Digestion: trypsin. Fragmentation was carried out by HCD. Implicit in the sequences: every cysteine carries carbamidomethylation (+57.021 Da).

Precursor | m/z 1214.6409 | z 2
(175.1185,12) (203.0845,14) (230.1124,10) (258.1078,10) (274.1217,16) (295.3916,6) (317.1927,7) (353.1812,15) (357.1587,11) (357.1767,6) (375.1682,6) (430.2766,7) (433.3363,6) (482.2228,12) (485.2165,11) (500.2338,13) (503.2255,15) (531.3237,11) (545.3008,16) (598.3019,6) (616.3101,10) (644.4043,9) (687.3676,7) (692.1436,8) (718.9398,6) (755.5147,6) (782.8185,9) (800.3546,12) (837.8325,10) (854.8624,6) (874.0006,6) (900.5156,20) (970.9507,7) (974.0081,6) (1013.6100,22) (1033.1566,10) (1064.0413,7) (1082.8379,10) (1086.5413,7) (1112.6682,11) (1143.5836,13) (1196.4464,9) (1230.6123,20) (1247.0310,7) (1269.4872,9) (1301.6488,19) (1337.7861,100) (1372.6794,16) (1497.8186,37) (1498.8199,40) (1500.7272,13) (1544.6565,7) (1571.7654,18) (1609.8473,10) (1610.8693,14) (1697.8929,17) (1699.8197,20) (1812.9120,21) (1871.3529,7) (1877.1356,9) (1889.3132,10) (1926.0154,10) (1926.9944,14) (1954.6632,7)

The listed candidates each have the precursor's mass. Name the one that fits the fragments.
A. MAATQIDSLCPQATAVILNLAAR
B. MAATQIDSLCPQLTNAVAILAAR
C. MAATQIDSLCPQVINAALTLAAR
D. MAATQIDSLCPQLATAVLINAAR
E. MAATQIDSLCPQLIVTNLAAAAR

C. Matched b and y ions stand at 12 for A, 12 for B, 15 for C, 12 for D and 11 for E.

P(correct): 0.99
Interpreted peaks: 175.12 -> y1, 317.19 -> y3, 430.28 -> y4, 531.32 -> y5, 644.40 -> y6, 900.52 -> y9, 1013.61 -> y10, 1112.67 -> y11, 1337.79 -> y13, 1497.82 -> y14, 203.08 -> b2, 274.12 -> b3, 375.17 -> b4, 503.23 -> b5, 616.31 -> b6, 357.16 -> b4-18, 485.22 -> b5-18, 598.30 -> b6-18, 800.35 -> b8-18, 230.11 -> internal-TQ, 357.18 -> internal-QID, 1498.82 -> y14 iso1